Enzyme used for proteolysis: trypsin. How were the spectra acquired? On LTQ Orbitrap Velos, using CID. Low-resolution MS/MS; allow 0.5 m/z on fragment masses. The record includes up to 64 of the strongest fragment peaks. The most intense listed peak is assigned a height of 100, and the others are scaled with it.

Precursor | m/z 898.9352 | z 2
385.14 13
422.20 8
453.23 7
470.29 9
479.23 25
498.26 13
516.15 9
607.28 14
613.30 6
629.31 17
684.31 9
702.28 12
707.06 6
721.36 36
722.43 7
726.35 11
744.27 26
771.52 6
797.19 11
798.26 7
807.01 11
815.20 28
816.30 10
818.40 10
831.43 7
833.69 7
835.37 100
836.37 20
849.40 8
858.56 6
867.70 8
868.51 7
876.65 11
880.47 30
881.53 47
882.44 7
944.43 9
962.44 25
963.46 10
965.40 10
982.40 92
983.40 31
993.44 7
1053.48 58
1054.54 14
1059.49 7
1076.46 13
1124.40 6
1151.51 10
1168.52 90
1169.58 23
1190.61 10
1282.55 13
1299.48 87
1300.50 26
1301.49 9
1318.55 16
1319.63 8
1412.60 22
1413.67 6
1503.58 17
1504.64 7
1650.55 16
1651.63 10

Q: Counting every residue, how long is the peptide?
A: The peptide is 17 residues long.

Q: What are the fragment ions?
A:
- y4, 422.20
- y5, 479.23
- y6, 607.28
- y7, 721.36
- y8, 835.37
- y9, 982.40
- y10, 1053.48
- y11, 1168.52
- y12, 1299.48
- y13, 1412.60
- y13++, 707.06
- y14++, 771.52
- y15++, 807.01
- b4, 385.14
- b5, 498.26
- b6, 629.31
- b7, 744.27
- b9, 962.44
- b10, 1076.46
- b11, 1190.61
- b12, 1318.55
- b15, 1503.58
- y8-NH3, 818.40
- y9-NH3, 965.40
- y11-NH3, 1151.51
- y12-NH3, 1282.55
- b7-H2O, 726.35
- b9-H2O, 944.43
- b10-NH3, 1059.49
- a5, 470.29
- y7 isotope, 722.43
- y8 isotope, 836.37
- b9 isotope, 963.46
- y9 isotope, 983.40
- y10 isotope, 1054.54
- y11 isotope, 1169.58
- y12 isotope, 1300.50
- b12 isotope, 1319.63
- y13 isotope, 1413.67
- b15 isotope, 1504.64

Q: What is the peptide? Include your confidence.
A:
1) LAAEIMDAFNNQGGAFK (confidence 0.99)

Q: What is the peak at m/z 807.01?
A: That's y15++ at m/z 807.01, in other words the last 15 residues (AEIMDAFNNQGGAFK), charge 2+.

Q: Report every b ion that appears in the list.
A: b4, b5, b6, b7, b9, b10, b11, b12 and b15.